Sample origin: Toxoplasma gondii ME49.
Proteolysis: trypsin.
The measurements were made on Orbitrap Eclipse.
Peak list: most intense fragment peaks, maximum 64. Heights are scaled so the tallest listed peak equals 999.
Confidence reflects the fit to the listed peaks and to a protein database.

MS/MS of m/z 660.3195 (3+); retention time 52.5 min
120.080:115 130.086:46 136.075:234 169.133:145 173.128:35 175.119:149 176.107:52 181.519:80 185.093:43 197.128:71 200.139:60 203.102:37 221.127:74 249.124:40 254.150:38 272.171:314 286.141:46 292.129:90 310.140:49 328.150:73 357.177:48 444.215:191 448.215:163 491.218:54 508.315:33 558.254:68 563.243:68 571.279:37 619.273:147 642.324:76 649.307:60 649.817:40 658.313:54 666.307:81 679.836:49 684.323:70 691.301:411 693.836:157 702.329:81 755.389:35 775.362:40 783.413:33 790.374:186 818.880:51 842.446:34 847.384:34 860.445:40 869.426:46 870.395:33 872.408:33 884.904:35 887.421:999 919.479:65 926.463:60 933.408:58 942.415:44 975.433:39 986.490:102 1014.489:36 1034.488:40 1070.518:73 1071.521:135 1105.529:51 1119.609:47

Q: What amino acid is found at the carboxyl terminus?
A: R = arginine.

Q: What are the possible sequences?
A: TTTAPTEYQVPVGADASDR
P(correct): 99%

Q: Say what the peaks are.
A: 887.421 [y9] | 691.301 [y7] | 136.075 [immonium Y] | 444.215 [y9^2+] | 790.374 [y8] | 448.215 [y4] | 175.119 [y1] | 619.273 [int. PTEYQ] | 169.133 [int. VP-CO] | 986.490 [y10] | 292.129 [int. YQ] | 702.329 [b7] | 328.150 [int. PTE] | 197.128 [int. VP] | 684.323 [b7-H2O] | 563.243 [y5] | 310.140 [int. PTE-H2O] | 357.177 [b4-H2O] | 286.141 [b3-H2O] | 185.093 [b2-H2O] | 975.433 [b9-H2O] | 254.150 [int. PVG] | 203.102 [b2] | 847.384 [b8-H2O] | 870.395 [y9-NH3]

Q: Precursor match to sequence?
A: Calculated m/z: 660.3166; error: +4.4 ppm.

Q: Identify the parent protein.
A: Uncharacterized protein (TGME49_225690, S8G5U5), residues 1014 to 1032.

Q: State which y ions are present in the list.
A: y1, y4, y5, y7, y8, y9 and y10.

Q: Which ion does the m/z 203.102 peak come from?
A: Identity of m/z 203.102: b2 - the first 2 residues (TT), charge 1+.